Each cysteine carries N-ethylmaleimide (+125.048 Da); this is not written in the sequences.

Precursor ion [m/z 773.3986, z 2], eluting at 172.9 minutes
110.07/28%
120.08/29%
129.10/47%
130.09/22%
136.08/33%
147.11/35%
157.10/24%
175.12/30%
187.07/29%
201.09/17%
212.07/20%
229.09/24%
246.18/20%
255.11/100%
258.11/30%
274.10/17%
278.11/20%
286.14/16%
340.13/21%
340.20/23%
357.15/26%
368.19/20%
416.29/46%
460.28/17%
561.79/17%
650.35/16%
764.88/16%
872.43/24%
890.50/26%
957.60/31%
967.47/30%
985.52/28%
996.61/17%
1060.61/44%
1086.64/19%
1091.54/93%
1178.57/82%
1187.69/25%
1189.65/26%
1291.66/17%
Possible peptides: {"NNQEGLDM(ox)LVGLVK": "high"}
Modifications: oxidation on M8
Elemental formula: C65H112N18O23S
Calculated monoisotopic mass: 1544.7868 Da
Intensity explained: 34%
From protein: Glutathione S transferase E11, isoform A (GstE11, Q7JVZ8)
Residues: 203-216
Organism: Drosophila melanogaster
Residues whose order the peaks leave open: G5-L6, D7-V10, G11-L12
Matched peaks:
129.10  y1-H2O
416.29  y4
1060.61  y10
147.11  y1
890.50  y8
357.15  b3
1189.65  y11
229.09  b2
130.09  y1-NH3
340.13  b3-NH3
246.18  y2
212.07  b2-NH3
996.61  y10-CH4SO
650.35  y12-H2O(2+)
764.88  prec-NH3(2+)
Probable co-eluting peptide: VGEATETALIVLAEK, charge 2, m/z 772.43; its peaks: b2 157.10, b3 286.14, y4 460.28, y9 957.60, b10 985.52, y10 1086.64, y11 1187.69

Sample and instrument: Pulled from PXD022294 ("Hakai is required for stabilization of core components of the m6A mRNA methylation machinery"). Species: Drosophila melanogaster. The sample: strain: S2R+; material: cells; genotype: control knockdown (lacZ dsRNA). The protease used was trypsin. For these measurements the instrument was Q Exactive Plus and fragmentation was done by HCD.